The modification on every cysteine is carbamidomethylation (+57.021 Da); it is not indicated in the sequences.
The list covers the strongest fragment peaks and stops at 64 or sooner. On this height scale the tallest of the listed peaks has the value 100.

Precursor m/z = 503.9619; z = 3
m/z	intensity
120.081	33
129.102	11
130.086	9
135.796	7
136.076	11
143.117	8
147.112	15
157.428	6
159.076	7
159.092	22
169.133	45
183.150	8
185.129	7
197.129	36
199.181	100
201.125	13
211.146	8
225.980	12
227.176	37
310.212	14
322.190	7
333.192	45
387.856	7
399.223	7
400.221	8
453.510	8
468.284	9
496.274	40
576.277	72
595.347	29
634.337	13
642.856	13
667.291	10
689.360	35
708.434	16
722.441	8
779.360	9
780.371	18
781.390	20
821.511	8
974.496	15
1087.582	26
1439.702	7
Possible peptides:
- IIPVLGEVIAGDWK (confidence 0.99)
Molecular formula: C72H116N16O19; Mass error: +2.4 ppm; Cleavages seen: 8 of 13; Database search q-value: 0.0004; Taxon: Scophthalmus maximus; Neutral mass: 1508.864 Da; Residues the ladder does not order: P3-V4, G6-E7, A10-D12
Explained peaks:
147.11 y1
333.19 y2
576.28 y5
689.36 y6
974.50 y9
1087.58 y10
227.18 b2
722.44 b7
821.51 b8
129.10 y1-H2O
130.09 y1-NH3
199.18 a2
169.13 internal PV-CO
183.15 internal IP-CO
185.13 internal IA
197.13 internal PV
211.15 internal IP
310.21 internal IPV
399.22 internal VLGE
496.27 internal PVLGE
595.35 internal PVLGEV
159.09 Imm-W

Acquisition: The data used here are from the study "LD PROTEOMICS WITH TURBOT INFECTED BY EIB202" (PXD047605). Species sampled: Scophthalmus maximus. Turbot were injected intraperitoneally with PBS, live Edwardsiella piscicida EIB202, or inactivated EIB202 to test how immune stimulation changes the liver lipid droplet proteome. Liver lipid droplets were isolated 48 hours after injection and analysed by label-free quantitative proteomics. Sample details: material: liver lipid droplets; time: 48 hours post-injection; treatment: PBS injection (control). The sample was digested using trypsin. Spectra were recorded on Q Exactive HF using HCD fragmentation.